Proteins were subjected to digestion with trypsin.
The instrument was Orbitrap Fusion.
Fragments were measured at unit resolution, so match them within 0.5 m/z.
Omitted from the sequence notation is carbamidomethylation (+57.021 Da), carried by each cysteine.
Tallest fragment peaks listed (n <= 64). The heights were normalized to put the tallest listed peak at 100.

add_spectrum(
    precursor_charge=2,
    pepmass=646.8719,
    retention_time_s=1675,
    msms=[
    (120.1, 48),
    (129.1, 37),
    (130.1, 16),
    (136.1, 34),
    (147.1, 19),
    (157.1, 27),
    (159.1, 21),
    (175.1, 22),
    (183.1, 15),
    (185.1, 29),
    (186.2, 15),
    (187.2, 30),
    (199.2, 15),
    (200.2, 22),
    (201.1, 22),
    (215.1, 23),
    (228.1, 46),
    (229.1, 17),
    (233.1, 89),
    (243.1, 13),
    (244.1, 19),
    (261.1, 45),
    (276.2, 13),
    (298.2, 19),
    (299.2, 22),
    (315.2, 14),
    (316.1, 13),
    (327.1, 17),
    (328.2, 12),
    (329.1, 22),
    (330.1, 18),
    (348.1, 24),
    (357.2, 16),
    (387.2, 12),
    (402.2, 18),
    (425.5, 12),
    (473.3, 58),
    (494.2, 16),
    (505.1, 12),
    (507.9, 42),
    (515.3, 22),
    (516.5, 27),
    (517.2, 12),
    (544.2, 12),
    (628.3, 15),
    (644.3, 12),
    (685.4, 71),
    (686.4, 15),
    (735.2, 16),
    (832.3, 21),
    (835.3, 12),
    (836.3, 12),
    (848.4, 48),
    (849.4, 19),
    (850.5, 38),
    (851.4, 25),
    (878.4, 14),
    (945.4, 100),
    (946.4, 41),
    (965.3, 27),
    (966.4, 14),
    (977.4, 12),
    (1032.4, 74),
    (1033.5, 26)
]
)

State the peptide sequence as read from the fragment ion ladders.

With m/z 646.8719 and charge 2+, the precursor has a neutral mass of 1291.729 Da.

The y ladder begins at 19.018 (water plus a proton) and is read from the C-terminus:
y1 175.1: +156.1 = R
y3 402.2: +227.1 = maybe A + R, or K/Q + V, or L/I + N; order not shown
y4 515.3: +113.1 = L/I
y5 628.3: +113.0 = L/I
y6 685.4: +57.1 = G
y7 848.4: +163.0 = Y
y8 945.4: +97.0 = P
y9 1032.4: +87.0 = S
What is left from the last y ion to MH+: 260.3 = maybe E + M, or F + L/I, or L/I + M(+15.99), or P + Y; order not shown

b series | from N-terminus | start H+ (1.007):
b2 261.1: +260.1 = maybe E + M, or F + L/I, or L/I + M(+15.99), or P + Y; order not shown
b3 348.1: +87.0 = S

Result: {260.1}SPYGLL{227.1}R, incomplete where a mass is shown. Mass does not tell L from I, so L stands for either.

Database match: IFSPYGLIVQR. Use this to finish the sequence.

Gap 260.1 -> IF (260.152)
Gap 227.1 -> VQ (227.127)
Calculated mass 1291.729 Da; observed 1291.729 Da.

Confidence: 0.99
Labelled peaks: imm F at 120.1, imm Y at 136.1, y1-H2O+ at 157.1, y1+ at 175.1, a2+ at 233.1, b2-H2O+ at 243.1, b2+ at 261.1, b3+ at 348.1, y3+ at 402.2, y8++ at 473.3, y4+ at 515.3, y5+ at 628.3, y6+ at 685.4, y6+ 13C at 686.4, y7+ at 848.4, y7+ 13C at 849.4, y8+ at 945.4, y8+ 13C at 946.4, y9+ at 1032.4, y9+ 13C at 1033.5